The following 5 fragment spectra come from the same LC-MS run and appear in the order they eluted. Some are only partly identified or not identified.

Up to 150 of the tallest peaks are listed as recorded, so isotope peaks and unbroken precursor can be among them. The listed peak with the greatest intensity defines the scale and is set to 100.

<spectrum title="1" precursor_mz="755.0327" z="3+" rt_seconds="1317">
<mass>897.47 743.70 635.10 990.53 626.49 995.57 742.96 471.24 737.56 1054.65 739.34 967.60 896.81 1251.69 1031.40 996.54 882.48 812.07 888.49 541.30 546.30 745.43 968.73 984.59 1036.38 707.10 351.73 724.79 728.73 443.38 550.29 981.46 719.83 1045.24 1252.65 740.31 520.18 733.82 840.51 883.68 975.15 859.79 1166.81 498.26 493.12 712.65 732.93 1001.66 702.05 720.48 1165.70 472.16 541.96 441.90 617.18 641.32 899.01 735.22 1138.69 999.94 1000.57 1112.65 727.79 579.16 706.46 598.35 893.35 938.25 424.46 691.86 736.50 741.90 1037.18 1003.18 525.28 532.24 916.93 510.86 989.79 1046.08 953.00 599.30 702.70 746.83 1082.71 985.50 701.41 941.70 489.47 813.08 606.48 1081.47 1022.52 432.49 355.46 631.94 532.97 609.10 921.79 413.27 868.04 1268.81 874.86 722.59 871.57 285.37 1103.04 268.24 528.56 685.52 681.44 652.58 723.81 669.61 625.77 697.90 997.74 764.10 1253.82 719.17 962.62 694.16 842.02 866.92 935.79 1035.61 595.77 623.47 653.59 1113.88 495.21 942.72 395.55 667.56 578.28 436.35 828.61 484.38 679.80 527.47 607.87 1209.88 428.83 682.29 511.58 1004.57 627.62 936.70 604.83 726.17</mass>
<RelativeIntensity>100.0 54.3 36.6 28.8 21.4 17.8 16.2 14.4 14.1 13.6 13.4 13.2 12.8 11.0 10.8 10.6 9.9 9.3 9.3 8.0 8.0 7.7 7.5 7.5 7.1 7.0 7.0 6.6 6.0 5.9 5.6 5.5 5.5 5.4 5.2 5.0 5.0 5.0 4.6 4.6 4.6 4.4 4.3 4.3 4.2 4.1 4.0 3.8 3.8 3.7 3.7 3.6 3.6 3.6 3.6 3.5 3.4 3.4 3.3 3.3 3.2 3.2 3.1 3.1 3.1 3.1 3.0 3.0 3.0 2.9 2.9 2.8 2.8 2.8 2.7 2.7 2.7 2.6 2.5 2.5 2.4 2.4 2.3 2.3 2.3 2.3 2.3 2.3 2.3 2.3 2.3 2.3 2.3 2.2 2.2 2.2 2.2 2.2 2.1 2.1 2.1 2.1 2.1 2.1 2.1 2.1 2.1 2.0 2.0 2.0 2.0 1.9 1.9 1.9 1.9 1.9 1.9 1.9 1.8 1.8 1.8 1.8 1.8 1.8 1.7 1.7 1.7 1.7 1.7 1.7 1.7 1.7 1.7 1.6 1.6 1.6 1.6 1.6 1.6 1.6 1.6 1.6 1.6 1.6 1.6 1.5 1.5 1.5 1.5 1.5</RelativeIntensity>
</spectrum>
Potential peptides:
* GARGEP[Oxidation]GPSGLP[Oxidation]GPP[Oxidation]GERGGP[Oxidation]GSR [0.50]
* GARGEP[Oxidation]GPSGLP[Oxidation]GP[Oxidation]PGERGGP[Oxidation]GSR [0.20]
Too few site-determining ions to place the modification firmly.
Observed mass: 2262.076 Da
Ions assigned (best match):
471.24,b5
472.16,b5+i
546.30,y6
635.10,y13^2
641.32,b7
812.07,y17^2
840.51,y18^2
882.48,b10
883.68,b10+i
888.49,y9
896.81,y19^2
967.60,a11
995.57,b11
996.54,b11+i
1165.70,b13
1251.69,y13-17
1252.65,y13-17+i

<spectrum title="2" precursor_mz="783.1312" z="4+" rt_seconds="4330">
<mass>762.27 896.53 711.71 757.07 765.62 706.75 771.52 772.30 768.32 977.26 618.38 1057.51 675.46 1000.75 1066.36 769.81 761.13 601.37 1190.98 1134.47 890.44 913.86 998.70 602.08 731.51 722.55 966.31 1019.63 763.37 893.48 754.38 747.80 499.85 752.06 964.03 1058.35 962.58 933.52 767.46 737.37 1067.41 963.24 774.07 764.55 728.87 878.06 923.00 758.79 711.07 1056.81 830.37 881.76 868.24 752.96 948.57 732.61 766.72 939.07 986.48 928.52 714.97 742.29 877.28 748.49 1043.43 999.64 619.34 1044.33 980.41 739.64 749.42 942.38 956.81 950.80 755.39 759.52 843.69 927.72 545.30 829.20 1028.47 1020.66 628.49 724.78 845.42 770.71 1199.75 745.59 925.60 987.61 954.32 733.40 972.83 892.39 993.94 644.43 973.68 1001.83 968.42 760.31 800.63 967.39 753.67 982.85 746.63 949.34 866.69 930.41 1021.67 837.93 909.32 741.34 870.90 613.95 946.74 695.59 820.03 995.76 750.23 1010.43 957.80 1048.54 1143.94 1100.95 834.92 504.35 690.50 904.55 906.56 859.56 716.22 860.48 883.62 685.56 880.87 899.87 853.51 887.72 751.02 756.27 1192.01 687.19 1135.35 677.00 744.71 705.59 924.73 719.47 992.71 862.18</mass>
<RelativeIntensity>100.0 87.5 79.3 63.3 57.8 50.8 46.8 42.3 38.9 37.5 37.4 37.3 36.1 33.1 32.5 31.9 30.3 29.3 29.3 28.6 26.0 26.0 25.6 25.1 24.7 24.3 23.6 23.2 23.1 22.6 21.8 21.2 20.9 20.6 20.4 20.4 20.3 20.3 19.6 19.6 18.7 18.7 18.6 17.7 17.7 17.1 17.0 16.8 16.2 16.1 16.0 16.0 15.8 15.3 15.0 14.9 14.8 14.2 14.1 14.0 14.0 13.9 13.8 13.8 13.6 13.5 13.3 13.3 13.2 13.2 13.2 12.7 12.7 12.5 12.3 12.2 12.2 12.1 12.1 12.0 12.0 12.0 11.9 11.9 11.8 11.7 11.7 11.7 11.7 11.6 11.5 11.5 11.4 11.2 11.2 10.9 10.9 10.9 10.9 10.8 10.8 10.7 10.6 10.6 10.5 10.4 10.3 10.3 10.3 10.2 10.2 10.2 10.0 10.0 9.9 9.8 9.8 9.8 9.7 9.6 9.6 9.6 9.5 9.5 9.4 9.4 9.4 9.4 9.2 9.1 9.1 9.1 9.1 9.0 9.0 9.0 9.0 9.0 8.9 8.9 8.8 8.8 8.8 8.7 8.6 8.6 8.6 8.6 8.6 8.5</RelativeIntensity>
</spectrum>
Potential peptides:
* EANQGTEDTKAEDDEERVLPGILNDTLR picked at isotope +1 [0.98]
Taxon: Mus musculus; Observed mass: 3128.496 Da (M+1 peak); Order taken from the database: E1-A2, N3-Q4, G5-D8, T9-L19, P20-I22, D25-R28
Ions assigned:
504.35,y4
618.38,y5
619.34,y5+i
731.51,y6
732.61,y6+i
762.27,y20^3
845.42,b8
896.53,y24^3
977.26,y26^3
998.70,y9
999.64,y9+i
1000.75,y27^3 or b18-18^2
1066.36,b19^2

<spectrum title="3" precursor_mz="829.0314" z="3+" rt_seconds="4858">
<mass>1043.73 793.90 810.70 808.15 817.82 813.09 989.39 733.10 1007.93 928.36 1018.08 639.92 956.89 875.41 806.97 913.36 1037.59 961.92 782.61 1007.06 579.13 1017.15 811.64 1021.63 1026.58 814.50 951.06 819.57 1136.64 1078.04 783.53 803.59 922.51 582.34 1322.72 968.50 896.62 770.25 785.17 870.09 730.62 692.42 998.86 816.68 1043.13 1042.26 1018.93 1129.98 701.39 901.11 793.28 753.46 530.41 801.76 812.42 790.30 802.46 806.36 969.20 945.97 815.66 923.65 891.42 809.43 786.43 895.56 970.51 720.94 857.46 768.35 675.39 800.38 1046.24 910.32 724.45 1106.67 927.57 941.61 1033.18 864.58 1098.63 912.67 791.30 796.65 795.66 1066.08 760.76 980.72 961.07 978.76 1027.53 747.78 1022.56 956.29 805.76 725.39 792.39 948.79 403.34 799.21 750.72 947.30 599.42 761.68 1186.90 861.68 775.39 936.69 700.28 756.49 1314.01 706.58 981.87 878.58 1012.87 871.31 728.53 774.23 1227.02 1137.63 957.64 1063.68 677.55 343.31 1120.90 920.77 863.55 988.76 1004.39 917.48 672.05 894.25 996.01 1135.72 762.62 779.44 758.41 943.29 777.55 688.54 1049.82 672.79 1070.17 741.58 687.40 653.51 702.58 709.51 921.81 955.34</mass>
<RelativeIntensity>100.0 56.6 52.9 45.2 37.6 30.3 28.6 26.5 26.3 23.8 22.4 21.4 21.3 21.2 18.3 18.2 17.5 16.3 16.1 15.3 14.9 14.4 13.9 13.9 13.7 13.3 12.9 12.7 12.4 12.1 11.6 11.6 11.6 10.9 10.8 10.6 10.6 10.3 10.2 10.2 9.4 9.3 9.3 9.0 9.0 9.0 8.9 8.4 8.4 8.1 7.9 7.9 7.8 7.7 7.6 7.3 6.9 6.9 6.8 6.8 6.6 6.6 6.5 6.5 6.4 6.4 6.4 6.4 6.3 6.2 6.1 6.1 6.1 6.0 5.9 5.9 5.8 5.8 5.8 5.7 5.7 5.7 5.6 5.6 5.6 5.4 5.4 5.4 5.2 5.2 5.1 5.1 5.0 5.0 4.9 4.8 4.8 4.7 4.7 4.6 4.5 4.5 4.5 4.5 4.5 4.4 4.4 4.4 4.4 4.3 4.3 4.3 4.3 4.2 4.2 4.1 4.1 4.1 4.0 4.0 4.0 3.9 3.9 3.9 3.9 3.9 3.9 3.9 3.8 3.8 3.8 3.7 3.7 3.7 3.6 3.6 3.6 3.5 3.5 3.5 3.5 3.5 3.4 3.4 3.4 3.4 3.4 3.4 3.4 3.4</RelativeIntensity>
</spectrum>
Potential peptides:
* Q[Ammonia-loss]GPHFAEYLHWDVTEEC[Carbamidomethyl]EVR [0.65]
Observed mass: 2484.072 Da
Ions assigned:
582.34,b10^2
692.42,y5
730.62,y11^2
733.10,b12^2
782.61,b13^2
913.36,b8
922.51,y7
923.65,y7+i
961.92,b16^2
968.50,y15^2
1021.63,y8
1022.56,y8+i
1026.58,b9
1027.53,b9+i
1042.26,y16^2 or b17^2
1136.64,y9
1137.63,y9+i
1322.72,y10

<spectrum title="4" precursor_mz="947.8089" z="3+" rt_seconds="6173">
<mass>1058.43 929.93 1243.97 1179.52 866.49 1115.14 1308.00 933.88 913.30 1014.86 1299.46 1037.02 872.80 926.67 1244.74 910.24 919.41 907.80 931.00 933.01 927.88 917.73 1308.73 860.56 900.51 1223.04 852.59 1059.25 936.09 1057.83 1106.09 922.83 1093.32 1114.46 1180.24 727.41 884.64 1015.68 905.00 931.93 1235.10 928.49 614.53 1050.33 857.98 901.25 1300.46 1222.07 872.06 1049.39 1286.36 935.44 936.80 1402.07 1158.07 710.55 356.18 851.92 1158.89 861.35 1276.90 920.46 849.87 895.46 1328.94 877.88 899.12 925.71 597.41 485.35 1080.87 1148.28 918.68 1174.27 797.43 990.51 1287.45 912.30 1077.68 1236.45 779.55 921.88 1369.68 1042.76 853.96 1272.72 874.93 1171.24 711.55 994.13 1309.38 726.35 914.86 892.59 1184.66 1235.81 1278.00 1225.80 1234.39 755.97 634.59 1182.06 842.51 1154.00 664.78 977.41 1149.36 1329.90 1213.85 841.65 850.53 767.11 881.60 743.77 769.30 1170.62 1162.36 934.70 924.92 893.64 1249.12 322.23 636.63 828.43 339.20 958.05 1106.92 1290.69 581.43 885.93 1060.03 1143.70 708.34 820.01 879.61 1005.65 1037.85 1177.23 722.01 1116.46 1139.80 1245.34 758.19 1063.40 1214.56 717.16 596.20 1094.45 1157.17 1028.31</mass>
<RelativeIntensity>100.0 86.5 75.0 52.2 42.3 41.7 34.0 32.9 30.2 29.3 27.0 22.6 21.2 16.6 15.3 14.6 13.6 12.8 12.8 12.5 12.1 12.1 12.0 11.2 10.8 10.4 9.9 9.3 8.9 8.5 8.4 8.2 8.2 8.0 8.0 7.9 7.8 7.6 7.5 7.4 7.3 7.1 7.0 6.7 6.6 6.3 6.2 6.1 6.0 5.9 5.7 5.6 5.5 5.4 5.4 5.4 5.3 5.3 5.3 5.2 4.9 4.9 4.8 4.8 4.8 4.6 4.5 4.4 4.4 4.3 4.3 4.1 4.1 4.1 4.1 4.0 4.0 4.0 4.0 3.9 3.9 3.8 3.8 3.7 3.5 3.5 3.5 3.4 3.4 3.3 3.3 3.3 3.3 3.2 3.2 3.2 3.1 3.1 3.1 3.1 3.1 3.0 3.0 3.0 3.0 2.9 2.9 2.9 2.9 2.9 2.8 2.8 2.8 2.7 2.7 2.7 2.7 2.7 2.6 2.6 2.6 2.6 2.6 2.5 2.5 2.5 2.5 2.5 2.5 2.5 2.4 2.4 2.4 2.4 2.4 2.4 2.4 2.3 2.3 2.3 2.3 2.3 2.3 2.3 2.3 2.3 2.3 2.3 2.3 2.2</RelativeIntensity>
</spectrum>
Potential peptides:
* NLQEEISDLTEQLGSTGK[Carbamyl]SIHELEK [0.85]
Mass error: +0.3 ppm; Taxon: Mus musculus; Observed mass: 2840.405 Da; Order taken from the database: D8-L9, T10-E11, Q12-S15, T16-K25
Ions assigned:
356.18,b3
485.35,b4
727.41,b6
900.51,y16^2
910.24,y24^3
1014.86,y18^2
1058.43,y19^2
1114.46,y20^2
1179.52,y21^2
1184.66,y10
1243.97,y22^2
1272.72,b11
1308.00,y23^2

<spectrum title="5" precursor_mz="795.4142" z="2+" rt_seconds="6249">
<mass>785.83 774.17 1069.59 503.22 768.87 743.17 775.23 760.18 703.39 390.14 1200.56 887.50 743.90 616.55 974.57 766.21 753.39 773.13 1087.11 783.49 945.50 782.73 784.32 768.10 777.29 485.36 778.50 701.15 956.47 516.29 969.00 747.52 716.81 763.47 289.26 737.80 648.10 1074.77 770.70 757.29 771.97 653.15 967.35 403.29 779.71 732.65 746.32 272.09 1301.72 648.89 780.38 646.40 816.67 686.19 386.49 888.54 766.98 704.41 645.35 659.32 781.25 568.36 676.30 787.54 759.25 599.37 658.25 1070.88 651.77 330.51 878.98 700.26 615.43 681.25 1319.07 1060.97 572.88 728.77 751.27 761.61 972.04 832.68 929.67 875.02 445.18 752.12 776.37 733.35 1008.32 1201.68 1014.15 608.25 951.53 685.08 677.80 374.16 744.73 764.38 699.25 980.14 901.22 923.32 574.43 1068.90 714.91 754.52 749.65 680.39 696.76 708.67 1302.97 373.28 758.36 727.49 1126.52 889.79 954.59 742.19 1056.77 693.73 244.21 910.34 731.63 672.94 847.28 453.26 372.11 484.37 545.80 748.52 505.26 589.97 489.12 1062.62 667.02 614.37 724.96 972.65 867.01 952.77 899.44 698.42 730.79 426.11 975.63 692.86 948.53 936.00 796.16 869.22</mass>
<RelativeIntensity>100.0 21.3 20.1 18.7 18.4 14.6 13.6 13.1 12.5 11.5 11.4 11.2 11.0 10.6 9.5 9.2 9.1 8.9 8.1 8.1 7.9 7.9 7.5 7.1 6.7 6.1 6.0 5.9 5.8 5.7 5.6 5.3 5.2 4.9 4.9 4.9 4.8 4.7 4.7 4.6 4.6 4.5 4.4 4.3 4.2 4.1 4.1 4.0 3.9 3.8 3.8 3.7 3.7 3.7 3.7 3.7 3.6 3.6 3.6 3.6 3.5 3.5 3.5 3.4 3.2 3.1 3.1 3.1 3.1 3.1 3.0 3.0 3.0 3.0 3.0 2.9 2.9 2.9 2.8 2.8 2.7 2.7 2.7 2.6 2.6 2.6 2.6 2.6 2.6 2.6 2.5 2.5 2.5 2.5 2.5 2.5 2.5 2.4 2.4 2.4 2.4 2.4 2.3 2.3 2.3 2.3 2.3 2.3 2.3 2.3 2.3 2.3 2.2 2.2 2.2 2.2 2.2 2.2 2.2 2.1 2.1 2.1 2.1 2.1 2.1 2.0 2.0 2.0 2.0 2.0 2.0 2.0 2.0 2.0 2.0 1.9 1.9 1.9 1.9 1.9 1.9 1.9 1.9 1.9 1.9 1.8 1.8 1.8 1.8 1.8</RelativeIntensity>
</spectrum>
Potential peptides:
* [Carbamidomethyl]-DVMLEELSLLTNR [0.60]
* DVM[Carbamidomethyl]LEELSLLTNR [0.10]
Too few site-determining ions to place the modification firmly.
Observed mass: 1588.814 Da
Ions assigned (best match):
289.26,y2
390.14,y3
503.22,y4
516.29,b4
616.55,y5
645.35,b5
703.39,y6
704.41,y6+i
774.17,b6
775.23,b6+i
887.50,b7
888.54,b7+i
945.50,y8
956.47,b8-18
974.57,b8
975.63,b8+i
1069.59,b9-18
1200.56,b10
1201.68,b10+i

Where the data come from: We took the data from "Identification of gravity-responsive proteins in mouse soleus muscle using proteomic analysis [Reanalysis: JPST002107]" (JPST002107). Taxonomy: Mus musculus. Proteomic study of mouse soleus muscle under altered gravity (spaceflight, hypergravity and hindlimb unloading) to find gravity-responsive proteins linked to muscle and bone loss. Muscles from male C57BL/6J mice were analysed against matched controls, and soluble and insoluble protein fractions appear to have been measured separately. Experimental condition: strain: C57BL/6J; material: soleus muscle; treatment: hindlimb unloading. Digestion enzyme: trypsin. The spectra were recorded on LTQ Orbitrap Elite. Fragment m/z values are accurate only to about 0.5.